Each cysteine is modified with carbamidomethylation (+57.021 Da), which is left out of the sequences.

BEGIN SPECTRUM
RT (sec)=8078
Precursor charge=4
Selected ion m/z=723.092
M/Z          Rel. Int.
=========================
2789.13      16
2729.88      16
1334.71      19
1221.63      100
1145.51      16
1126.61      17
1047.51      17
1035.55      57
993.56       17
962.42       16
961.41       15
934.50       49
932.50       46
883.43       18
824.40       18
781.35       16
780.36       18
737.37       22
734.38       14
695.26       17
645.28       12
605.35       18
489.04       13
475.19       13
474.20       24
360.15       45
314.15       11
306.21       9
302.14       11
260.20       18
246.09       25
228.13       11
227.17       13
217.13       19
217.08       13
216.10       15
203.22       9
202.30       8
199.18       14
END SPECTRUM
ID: MNLDPFDQYTDSQIWTSLEHAHLK (0.90)
Modifications: none
Formula: C129H189N33O41S
Theoretical neutral mass: 2888.3439 Da
Order not fixed by the main ion series: M1-N2, L3-D4, P5-Q8, T10-Q13, S17-L18, H20-H22, L23-K24
Peak labels: {"260.20": "y2", "605.35": "y5", "734.38": "y6", "934.50": "y8", "1035.55": "y9", "1221.63": "y10", "1334.71": "y11", "883.43": "y15(2+)", "246.09": "b2", "474.20": "b4", "961.41": "b8", "824.40": "y14-17(2+)", "216.10": "internal SQ", "217.08": "internal TD", "228.13": "internal NL", "360.15": "internal DPF"}

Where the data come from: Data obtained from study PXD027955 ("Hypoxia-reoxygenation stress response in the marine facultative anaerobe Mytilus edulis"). The sample was taken from Mytilus edulis. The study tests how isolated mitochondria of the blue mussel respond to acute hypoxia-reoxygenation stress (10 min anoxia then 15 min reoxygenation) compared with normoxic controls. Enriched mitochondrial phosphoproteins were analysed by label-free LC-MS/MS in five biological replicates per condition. Recorded for this sample: material: digestive gland mitochondria; extract: phosphoprotein enrichment; treatment: normoxic control. Proteolysis was carried out with trypsin. Instrument: Q Exactive.